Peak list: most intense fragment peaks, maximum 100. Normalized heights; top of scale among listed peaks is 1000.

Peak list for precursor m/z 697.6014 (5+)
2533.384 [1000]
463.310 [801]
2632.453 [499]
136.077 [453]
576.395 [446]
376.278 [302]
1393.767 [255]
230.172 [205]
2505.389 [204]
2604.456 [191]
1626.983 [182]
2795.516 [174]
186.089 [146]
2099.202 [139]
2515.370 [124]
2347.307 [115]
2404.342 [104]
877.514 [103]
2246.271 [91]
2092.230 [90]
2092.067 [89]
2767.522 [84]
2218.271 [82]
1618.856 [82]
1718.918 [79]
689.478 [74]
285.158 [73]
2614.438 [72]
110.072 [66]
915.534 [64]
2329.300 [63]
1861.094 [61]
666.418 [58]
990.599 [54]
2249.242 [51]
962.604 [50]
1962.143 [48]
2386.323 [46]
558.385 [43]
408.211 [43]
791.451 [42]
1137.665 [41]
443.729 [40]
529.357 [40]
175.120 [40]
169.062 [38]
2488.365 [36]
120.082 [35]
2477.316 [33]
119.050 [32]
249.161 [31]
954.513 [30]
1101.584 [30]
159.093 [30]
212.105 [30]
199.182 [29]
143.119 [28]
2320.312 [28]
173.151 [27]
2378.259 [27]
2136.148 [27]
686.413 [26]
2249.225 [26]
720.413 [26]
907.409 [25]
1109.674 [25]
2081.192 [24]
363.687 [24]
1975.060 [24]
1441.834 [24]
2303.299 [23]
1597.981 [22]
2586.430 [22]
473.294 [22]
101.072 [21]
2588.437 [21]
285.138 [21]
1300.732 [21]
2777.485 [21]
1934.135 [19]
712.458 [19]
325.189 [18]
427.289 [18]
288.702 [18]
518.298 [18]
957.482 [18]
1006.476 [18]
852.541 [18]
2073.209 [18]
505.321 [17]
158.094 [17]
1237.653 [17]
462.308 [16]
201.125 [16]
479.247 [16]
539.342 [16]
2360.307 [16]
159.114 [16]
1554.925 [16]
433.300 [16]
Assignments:
376.278	y1 +K(+229.16)
463.310	y2 +S
576.395	y3 +L
288.702	y3++
689.478	y4 +I
852.541	y5 +Y
186.089	b2 +GQ
285.158	b3 +V
915.534	b6 +LC(+57.02)K(+229.16)
1626.983	b11
1861.094	b13 +PH
1962.143	b14 +T
2099.202	b15 +H
2246.271	b16 +F
2347.307	b17 +T
2404.342	b18 +G
2533.384	b19 +E
2632.453	b20 +V
2795.516	b21 +Y
558.385	y3-H2O
169.062	b2-NH3
2081.192	b15-H2O
2329.300	b17-H2O
2386.323	b18-H2O
2515.370	b19-H2O
2614.438	b20-H2O
2777.485	b21-H2O
158.094	a2
2218.271	a16
2505.389	a19
2604.456	a20
2767.522	a21
201.125	int SI
285.138	int HF
518.298	int C(+57.02)K(+229.16)
712.458	int PGSIK(+229.16)
101.072	imm Q
110.072	imm H
120.082	imm F
136.077	imm Y
230.172	cleaved tag
Shortlist:
1. GQVLC(+57.02)K(+229.16)PGSIK(+229.16)PHTHFTGEVYILSK(+229.16) | firm
Modifications: carbamidomethylation on C5, a TMT 6/10/11-plex tag on K6, a TMT 6/10/11-plex tag on K11 and a TMT 6/10/11-plex tag on K25; Calculated monoisotopic mass: 3482.9681 Da; Cleavages seen: 16 of 24; Taxon: Cupriavidus necator; Measured neutral mass: 3482.971 Da

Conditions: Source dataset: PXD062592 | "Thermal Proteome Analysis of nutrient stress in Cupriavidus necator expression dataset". The sample was sourced from Cupriavidus necator H16. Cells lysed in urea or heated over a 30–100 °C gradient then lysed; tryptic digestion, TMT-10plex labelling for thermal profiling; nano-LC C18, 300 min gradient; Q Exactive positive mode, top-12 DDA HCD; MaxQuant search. Experimental condition: strain: H16; material: cells. Proteolysis was carried out with trypsin. The measurements were made on Q Exactive. Charge deconvolution was applied to those fragments whose charge was readable.